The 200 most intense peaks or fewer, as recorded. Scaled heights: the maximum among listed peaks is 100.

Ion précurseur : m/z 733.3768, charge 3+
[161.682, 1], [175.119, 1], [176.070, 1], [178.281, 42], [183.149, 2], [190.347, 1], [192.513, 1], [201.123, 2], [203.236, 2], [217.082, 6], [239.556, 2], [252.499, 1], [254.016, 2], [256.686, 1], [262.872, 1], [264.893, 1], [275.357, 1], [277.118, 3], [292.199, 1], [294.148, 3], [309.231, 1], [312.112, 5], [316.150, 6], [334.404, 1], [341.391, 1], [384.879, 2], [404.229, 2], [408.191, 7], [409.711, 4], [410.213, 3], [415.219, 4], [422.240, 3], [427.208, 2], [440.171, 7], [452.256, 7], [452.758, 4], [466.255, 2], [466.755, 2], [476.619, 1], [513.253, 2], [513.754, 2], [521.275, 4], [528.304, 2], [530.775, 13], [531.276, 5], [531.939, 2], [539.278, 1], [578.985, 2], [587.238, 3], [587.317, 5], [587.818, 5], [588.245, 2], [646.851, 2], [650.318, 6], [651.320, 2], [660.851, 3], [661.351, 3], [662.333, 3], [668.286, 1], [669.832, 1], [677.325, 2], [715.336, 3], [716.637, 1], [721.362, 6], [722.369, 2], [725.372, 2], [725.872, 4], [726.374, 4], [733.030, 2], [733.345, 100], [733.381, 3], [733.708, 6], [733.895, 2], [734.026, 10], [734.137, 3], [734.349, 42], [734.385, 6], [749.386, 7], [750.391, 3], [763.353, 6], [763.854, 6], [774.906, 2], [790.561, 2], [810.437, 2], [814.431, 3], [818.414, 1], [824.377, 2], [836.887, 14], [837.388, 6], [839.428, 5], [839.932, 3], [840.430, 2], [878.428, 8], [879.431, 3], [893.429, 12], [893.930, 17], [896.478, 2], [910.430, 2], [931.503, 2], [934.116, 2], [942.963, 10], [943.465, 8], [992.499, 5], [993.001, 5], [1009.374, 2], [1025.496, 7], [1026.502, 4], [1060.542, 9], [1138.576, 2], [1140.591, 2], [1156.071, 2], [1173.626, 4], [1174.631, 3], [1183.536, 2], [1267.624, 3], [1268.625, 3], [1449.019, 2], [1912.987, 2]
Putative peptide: IDLHQNPIELFEVELNM[Oxidation]K (99%)
PTMs: oxidation on M17 | Formula: C98H156N24O31S | Share of listed intensity explained: 28% | Backbone bonds with an ion: 11 of 17 | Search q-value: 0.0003 | Species: Bacillus subtilis
Assignments: 294.148 [y(2)]; 408.191 [y(3)]; 521.275 [y(4)]; 650.318 [y(5)]; 749.386 [y(6)]; 878.428 [y(7)]; 1025.496 [y(8)]; 513.253 [y(8)++]; 1138.576 [y(9)]; 1267.624 [y(10)]; 721.362 [b(6)]; 818.414 [b(7)]; 409.711 [b(7)++]; 931.503 [b(8)]; 466.255 [b(8)++]; 1060.542 [b(9)]; 530.775 [b(9)++]; 1173.626 [b(10)]; 587.317 [b(10)++]; 660.851 [b(11)++]; 725.372 [b(12)++]; 774.906 [b(13)++]; 839.428 [b(14)++]; 277.118 [y(2)-NH3]; 814.431 [y(7)-CH4SO]; 201.123 [a(2)]; 733.381 [p+++]; 410.213 [b(7)++ iso1]; 466.755 [b(8)++ iso1]; 513.754 [y(8)++ iso1]; 531.276 [b(9)++ iso1]; 587.818 [b(10)++ iso1]; 651.320 [y(5) iso1]; 661.351 [b(11)++ iso1]; 722.369 [b(6) iso1]; 750.391 [y(6) iso1]; 839.932 [b(14)++ iso1]; 840.430 [b(14)++ iso2]; 879.431 [y(7) iso1]; 1026.502 [y(8) iso1]; 1174.631 [b(10) iso1]; 1268.625 [y(10) iso1]

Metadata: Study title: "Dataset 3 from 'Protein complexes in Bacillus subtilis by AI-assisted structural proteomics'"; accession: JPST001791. Sampled organism(s): Bacillus subtilis subsp. subtilis str. 168. The sample: strain: 168; material: cells, soluble proteome; treatment: in-cell crosslinking with DSSO; extract: crosslinked peptides enriched by cation exchange and size exclusion chromatography. Proteins were digested with trypsin. MS/MS acquired on Orbitrap Fusion Lumos.